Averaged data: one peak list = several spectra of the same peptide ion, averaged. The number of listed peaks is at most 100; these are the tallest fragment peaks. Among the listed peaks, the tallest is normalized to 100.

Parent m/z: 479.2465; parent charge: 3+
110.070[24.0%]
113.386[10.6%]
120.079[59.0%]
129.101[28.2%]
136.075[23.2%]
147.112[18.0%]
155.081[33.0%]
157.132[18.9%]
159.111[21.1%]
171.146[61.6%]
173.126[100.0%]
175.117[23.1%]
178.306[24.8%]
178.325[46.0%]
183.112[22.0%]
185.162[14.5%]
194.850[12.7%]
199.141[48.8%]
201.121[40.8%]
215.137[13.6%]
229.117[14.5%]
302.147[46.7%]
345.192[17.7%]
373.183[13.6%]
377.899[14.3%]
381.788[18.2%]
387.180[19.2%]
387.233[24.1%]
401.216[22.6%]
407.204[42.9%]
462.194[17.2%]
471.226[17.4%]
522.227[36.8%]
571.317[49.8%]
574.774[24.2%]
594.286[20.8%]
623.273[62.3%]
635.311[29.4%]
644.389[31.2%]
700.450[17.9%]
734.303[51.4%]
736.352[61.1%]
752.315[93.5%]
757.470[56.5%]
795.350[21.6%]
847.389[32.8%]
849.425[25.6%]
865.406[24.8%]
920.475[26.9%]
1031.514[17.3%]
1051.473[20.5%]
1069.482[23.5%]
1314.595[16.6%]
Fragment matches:
* 175.117 = y1
* 407.204 = y3
* 522.227 = y4
* 623.273 = y5
* 752.315 = y6
* 865.406 = y7
* 1069.482 = y9
* 199.141 = b2
* 571.317 = b6
* 734.303 = y6-H2O
* 847.389 = y7-H2O
* 1051.473 = y9-H2O
* 171.146 = a2
* 302.147 = internal PGF
* 373.183 = internal APGF
* 120.079 = imm F
Interpretation: VVAPGFIETDMTR, probability 0.99
Share of listed intensity explained: 42% | Backbone bonds with an ion: 8 of 12 | Protein match: 3-oxoacyl-[acyl-carrier-protein] reductase FabG (fabG, P0AEK2) | Residues the ladder does not order: A3-P4, G5-F6, M11-T12

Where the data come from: The sample derives from Escherichia coli. Ion dissociation was performed by HCD.